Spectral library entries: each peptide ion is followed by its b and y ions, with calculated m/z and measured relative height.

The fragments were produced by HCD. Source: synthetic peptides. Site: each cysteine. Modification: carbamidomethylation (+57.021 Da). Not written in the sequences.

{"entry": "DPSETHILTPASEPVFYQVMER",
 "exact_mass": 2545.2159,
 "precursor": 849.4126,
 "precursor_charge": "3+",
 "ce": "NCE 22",
 "mz": [175.119, 304.162, 435.202, 486.734, 497.746, 534.270, 546.272, 581.791, 584.795, 625.307, 649.316, 662.329, 689.828, 692.832, 738.354, 776.877, 780.352, 787.888, 825.392, 827.401, 861.423, 893.436, 942.954, 972.461, 994.484, 1056.518, 1071.529, 1162.574, 1168.582, 1249.606, 1378.649, 1384.657],
 "height": [2, 4, 6, 4, 2, 7, 2, 11, 100, 9, 4, 10, 19, 2, 7, 21, 2, 16, 23, 9, 14, 9, 6, 27, 30, 6, 6, 9, 65, 5, 32, 2],
 "annotation": ["y1", "y2", "y3", "y7++", "b9++", "y4", "b10++", "b11++", "y9++", "b12++", "y10++", "y5", "b13++", "y11++", "b14++", "y13++", "b7", "b15++", "y6", "y14++", "b16++", "b8", "b17++", "y7", "b9", "b19++", "y8", "b11", "y9", "b12", "b13", "y11"]}

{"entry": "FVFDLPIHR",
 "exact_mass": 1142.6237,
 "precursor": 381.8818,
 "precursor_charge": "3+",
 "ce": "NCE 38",
 "mz": [156.593, 175.119, 247.144, 261.661, 312.178, 318.203, 425.262, 522.315, 635.399, 750.426, 897.494],
 "height": [1, 43, 10, 20, 30, 1, 24, 100, 30, 22, 3],
 "annotation": ["y2++", "y1", "b2", "y4++", "y2", "y5++", "y3", "y4", "y5", "y6", "y7"]}

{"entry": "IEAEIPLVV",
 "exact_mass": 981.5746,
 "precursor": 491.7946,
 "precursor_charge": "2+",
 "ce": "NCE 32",
 "mz": [118.086, 217.155, 243.134, 314.171, 443.214, 556.298, 653.350, 766.435],
 "height": [48, 40, 29, 27, 100, 76, 75, 21],
 "annotation": ["y1", "y2", "b2", "b3", "b4", "b5", "b6", "b7"]}

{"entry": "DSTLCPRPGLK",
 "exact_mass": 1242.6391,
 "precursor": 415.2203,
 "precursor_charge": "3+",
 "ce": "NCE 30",
 "mz": [147.113, 203.066, 260.197, 334.216, 414.231, 470.773, 521.297, 564.813, 667.425, 827.456, 940.540],
 "height": [19, 14, 2, 26, 62, 29, 23, 6, 100, 46, 4],
 "annotation": ["y1", "b2", "y2", "y6++", "y7++", "y8++", "y9++", "y10++", "y6", "y7", "y8"]}

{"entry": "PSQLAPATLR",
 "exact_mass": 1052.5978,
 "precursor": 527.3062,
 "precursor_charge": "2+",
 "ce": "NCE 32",
 "mz": [175.119, 185.092, 279.174, 288.203, 313.151, 314.692, 371.235, 389.251, 460.288, 478.780, 497.272, 557.341, 628.378, 741.462, 869.520, 956.552],
 "height": [7, 13, 10, 3, 32, 2, 1, 2, 3, 1, 7, 100, 71, 55, 26, 41],
 "annotation": ["y1", "b2", "y5++", "y2", "b3", "y6++", "y7++", "y3", "y4", "y9++", "b5", "y5", "y6", "y7", "y8", "y9"]}

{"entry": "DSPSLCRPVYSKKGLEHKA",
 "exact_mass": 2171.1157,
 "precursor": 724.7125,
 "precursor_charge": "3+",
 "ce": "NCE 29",
 "mz": [203.066, 218.150, 355.209, 391.730, 654.357, 759.890, 782.452, 836.951, 893.493, 909.464, 937.009, 977.994, 985.536, 1012.488],
 "height": [46, 78, 47, 12, 55, 16, 42, 41, 31, 32, 63, 76, 100, 12],
 "annotation": ["b2", "y2", "y3", "y7++", "y6", "b13++", "y7", "y14++", "y15++", "b16++", "y16++", "b17++", "y17++", "b9"]}

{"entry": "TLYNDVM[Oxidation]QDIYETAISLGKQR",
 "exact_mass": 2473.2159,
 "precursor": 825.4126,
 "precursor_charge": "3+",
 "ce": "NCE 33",
 "mz": [175.119, 215.139, 216.140, 303.178, 344.709, 378.202, 401.251, 431.272, 487.293, 488.294, 551.814, 601.378, 607.272, 633.346, 688.410, 689.888, 706.341, 747.402, 801.494, 811.431, 872.531, 884.949, 934.483, 973.579, 991.996, 1049.018, 1096.462, 1102.621, 1265.685, 1493.796, 1621.854, 1768.890],
 "height": [21, 70, 5, 12, 9, 9, 9, 7, 7, 50, 7, 29, 5, 12, 100, 8, 7, 11, 48, 11, 38, 25, 9, 59, 8, 9, 4, 49, 72, 18, 9, 5],
 "annotation": ["y1", "b2", "y3++", "y2", "y6++", "b3", "y7++", "y3", "y9++", "y4", "y10++", "y5", "b5", "y11++", "y6", "y12++", "b6", "y13++", "y7", "y14++", "y8", "y15++", "y16++", "y9", "y17++", "y18++", "b9", "y10", "y11", "y13", "y14", "y15"]}

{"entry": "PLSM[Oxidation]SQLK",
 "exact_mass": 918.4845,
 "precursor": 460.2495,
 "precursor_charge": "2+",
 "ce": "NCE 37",
 "mz": [147.113, 211.144, 260.197, 298.176, 388.255, 445.212, 475.287, 532.244, 622.323, 709.355, 822.439],
 "height": [52, 51, 46, 19, 17, 14, 52, 5, 17, 100, 50],
 "annotation": ["y1", "b2", "y2", "b3", "y3", "b4", "y4", "b5", "y5", "y6", "y7"]}

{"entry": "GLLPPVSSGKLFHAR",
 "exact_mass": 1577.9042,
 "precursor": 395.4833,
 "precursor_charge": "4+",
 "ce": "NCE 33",
 "mz": [171.113, 175.119, 192.111, 246.156, 265.645, 284.197, 322.187, 334.854, 381.250, 383.215, 386.235, 400.228, 414.746, 432.579, 458.262, 478.302, 501.778, 530.283, 551.312, 599.838, 643.367, 648.365, 771.462, 828.484, 915.516, 1002.548, 1101.616],
 "height": [40, 23, 13, 22, 11, 9, 9, 1, 3, 51, 9, 34, 13, 40, 20, 3, 100, 90, 40, 70, 63, 8, 8, 19, 17, 55, 9],
 "annotation": ["b2", "y1", "y3++", "y2", "y4++", "b3", "y5++", "y9+++", "b4", "y3", "y6++", "y11+++", "y7++", "y12+++", "y8++", "b5", "y9++", "y4", "y10++", "y11++", "y5", "y12++", "y6", "y7", "y8", "y9", "y10"]}

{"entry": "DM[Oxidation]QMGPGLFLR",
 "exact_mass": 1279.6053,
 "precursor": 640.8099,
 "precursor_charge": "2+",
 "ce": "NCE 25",
 "mz": [175.119, 263.070, 288.203, 351.719, 391.128, 435.271, 509.779, 522.169, 548.355, 579.190, 583.296, 605.377, 702.430, 759.451, 846.348, 890.492, 993.417, 1018.550],
 "height": [11, 31, 8, 1, 48, 22, 8, 20, 2, 9, 5, 2, 44, 100, 5, 54, 4, 45],
 "annotation": ["y1", "b2", "y2", "y6++", "b3", "y3", "y9++", "b4", "y4", "b5", "y10++", "y5", "y6", "y7", "b8", "y8", "b9", "y9"]}

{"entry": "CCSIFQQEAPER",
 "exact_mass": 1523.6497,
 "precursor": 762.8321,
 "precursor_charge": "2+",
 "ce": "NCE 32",
 "mz": [175.119, 304.162, 321.069, 401.214, 408.101, 472.251, 521.185, 601.294, 668.253, 729.353, 857.411, 1004.480, 1117.564, 1204.596, 1364.626],
 "height": [12, 1, 33, 39, 36, 29, 7, 17, 1, 29, 35, 100, 22, 55, 5],
 "annotation": ["y1", "y2", "b2", "y3", "b3", "y4", "b4", "y5", "b5", "y6", "y7", "y8", "y9", "y10", "y11"]}

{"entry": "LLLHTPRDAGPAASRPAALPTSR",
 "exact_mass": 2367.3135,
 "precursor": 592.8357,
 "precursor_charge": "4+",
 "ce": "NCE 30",
 "mz": [175.119, 227.175, 340.259, 432.246, 460.251, 477.318, 519.627, 565.308, 597.659, 631.341, 647.865, 676.376, 677.028, 711.894, 714.722, 752.417, 812.462],
 "height": [4, 27, 2, 6, 2, 3, 4, 11, 28, 52, 5, 5, 79, 4, 100, 24, 5],
 "annotation": ["y1", "b2", "b3", "y13+++", "y4", "b4", "b15+++", "y17+++", "y18+++", "y19+++", "y13++", "y14++", "y20+++", "y15++", "y21+++", "y22+++", "y8"]}